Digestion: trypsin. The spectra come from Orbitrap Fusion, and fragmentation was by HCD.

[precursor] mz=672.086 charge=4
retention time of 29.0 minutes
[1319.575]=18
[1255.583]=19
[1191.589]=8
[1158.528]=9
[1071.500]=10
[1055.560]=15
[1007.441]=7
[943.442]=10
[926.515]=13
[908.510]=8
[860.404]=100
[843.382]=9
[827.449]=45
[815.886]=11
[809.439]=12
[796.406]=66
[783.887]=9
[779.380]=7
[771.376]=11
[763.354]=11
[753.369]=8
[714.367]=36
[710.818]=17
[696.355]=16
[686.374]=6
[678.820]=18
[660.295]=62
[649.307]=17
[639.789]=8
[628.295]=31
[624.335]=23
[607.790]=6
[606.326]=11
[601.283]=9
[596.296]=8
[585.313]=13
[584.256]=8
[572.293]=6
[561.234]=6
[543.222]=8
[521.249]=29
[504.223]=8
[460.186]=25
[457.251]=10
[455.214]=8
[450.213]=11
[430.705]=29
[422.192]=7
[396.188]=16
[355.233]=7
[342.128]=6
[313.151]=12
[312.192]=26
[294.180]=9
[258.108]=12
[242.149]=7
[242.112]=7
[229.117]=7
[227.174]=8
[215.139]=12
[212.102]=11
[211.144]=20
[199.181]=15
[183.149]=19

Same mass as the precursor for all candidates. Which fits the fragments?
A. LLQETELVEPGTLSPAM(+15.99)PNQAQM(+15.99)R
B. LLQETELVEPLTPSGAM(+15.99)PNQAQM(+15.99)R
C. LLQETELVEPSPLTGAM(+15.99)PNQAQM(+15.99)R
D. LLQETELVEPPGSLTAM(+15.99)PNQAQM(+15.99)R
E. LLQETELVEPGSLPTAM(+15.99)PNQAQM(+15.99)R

The answer is B, LLQETELVEPLTPSGAM(+15.99)PNQAQM(+15.99)R. b and y ion matches: 16 for A, 18 for B, 16 for C, 16 for D and 16 for E.

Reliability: very strong, 99%
Annotated peaks:
- int(PL-CO), 183.15
- a2+, 199.18
- int(PL), 211.14
- int(PN), 212.10
- int(LT), 215.14
- b2+, 227.17
- int(VE), 229.12
- int(PSG), 242.11
- int(LQ), 242.15
- int(QE), 258.11
- int(PLT-H2O), 294.18
- int(PLT), 312.19
- int(PSGA), 313.15
- b3+, 355.23
- y7-NH3++, 422.19
- y7++, 430.71
- y3+, 450.21
- y4-CH4SO+, 457.25
- int(PSGAM(+15.99)), 460.19
- y8++, 504.22
- y4+, 521.25
- y5-CH4SO+, 585.31
- y12-CH4SO++, 628.30
- y5+, 649.31
- y12++, 660.30
- y13-CH4SO++, 678.82
- a6+, 686.37
- b6-H2O+, 696.36
- y13++, 710.82
- b6+, 714.37
- y6+, 763.35
- y15-CH4SO++, 783.89
- y7-CH4SO+, 796.41
- b7-H2O+, 809.44
- y15++, 815.89
- b7+, 827.45
- y7-NH3+, 843.38
- y7+, 860.40
- b8-H2O+, 908.51
- b8+, 926.52
- y8-CH4SO+, 943.44
- y8+, 1007.44
- b9+, 1055.56
- y10-CH4SO+, 1071.50
- y11-CH4SO+, 1158.53
- y12-CH4SO+, 1255.58
- y12+, 1319.58